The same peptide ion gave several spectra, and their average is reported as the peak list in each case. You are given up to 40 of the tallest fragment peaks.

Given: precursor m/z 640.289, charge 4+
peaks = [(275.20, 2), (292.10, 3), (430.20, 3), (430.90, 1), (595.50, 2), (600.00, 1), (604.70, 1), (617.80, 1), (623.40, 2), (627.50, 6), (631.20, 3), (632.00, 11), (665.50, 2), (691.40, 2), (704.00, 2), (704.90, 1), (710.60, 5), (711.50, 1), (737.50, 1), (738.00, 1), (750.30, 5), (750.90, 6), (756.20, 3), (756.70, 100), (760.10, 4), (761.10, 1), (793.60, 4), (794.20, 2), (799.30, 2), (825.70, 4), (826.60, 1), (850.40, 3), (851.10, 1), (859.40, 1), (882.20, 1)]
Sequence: YQGTDC[+57.0215]ALMVSAHQHPATAC[+57.0215]SPR
Estimated probability: 0.99
Mods: carbamidomethylation on C6 and carbamidomethylation on C20 | Calculated mass: 2557.1260 Da | Intensity explained: 67% | Protein match: 5-oxoprolinase (Oplah, P97608) | Position in protein: 582-604 | Organism: Rattus norvegicus | Stretches of unproven order: Y1-Q2, G3-T4, D5-L8, S11-A12, H13-H15, P16-R23
Peak annotations:
756.70,y21+++
710.60,y13++
825.70,y15++
760.10,y14++
292.10,b2
850.40,b15++
631.20,y11++
430.20,y8++
704.00,y19+++

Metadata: Material from Rattus norvegicus was analysed. Fragmentation type: CID. The fragment scans are low resolution (about ±0.5 m/z).